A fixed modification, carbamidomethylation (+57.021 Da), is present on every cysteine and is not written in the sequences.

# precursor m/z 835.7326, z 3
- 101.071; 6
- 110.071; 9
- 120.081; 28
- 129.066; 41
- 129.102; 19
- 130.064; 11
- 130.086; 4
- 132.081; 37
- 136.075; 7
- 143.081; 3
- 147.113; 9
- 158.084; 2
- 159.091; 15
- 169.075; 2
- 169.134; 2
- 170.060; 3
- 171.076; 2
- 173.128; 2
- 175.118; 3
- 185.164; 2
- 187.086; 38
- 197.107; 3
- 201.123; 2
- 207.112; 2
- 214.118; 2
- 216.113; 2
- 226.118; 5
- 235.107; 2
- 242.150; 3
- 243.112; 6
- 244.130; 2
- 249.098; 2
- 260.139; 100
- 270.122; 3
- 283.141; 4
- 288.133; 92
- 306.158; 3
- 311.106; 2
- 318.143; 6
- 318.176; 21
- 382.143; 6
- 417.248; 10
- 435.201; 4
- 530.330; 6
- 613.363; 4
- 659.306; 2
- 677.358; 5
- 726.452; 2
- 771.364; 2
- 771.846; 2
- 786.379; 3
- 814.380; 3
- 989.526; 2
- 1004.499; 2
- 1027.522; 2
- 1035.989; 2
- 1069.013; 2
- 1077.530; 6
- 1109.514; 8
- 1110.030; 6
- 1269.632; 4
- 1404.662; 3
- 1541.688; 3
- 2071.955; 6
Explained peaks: Imm-Q 101.071, Imm-H 110.071, Imm-F 120.081, y1-H2O 129.102, y1-NH3 130.086, y1 147.113, Imm-W 159.091, int. TV-CO 173.128, int. TV 201.123, int. FS-CO 207.112, int. VN 214.118, int. FS 235.107, int. QL 242.150, y2-NH3 244.130, a2 260.139, b2-H2O 270.122, b2 288.133, y3 318.176, y4 417.248, b3 435.201, y5 530.330, y6-CH4SO 613.363, y6 677.358, y7-CH4SO 726.452, y14^2+ 771.364, y9 989.526, y19^2+ 1035.989, y20-CH4SO^2+ 1077.530, y20^2+ 1109.514, y12-CH4SO 1269.632, y13 1404.662, b18-NH3 2071.955
Proposed sequence: TWFSTVNQHANDDAQLM(ox)LVGNK (0.90)
Elemental formula: C108H165N31O36S
Intensity explained: 64%
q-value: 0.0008

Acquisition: The proteins underwent trypsin digestion. For these measurements the instrument was Q Exactive. Fragment m/z values are singly charged equivalents where a charge could be assigned, and as recorded otherwise.